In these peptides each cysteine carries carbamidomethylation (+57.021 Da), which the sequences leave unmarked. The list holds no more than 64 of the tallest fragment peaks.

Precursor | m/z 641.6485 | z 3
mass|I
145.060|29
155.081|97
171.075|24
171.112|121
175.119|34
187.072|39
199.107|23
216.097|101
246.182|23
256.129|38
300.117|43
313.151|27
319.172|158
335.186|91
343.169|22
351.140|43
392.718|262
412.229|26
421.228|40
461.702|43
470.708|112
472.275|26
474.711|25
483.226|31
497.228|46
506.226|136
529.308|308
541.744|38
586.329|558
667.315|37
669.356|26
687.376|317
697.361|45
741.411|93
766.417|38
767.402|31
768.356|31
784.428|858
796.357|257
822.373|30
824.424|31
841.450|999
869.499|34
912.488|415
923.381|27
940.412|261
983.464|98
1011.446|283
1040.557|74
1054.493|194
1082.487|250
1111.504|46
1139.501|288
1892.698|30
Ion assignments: 175.119 y1, 667.315 y5, 796.357 y6
Possible identities:
  QGLQESSRIQENYNTR (doubtful)
  M[Oxidation]AAAVPQRAWT[Phospho]VEQLR (doubtful)
Precursor neutral mass: 1921.924 Da

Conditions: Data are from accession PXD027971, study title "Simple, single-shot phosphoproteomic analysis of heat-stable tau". The study covers Macaca mulatta and Rattus norvegicus. Sample details: material: dorsolateral prefrontal cortex; time: 19.5 years of age; age group: aged, low tau phosphorylation; extract: heat-stable fraction, total lysate (unenriched). Enzyme: trypsin. Measured on Q Exactive.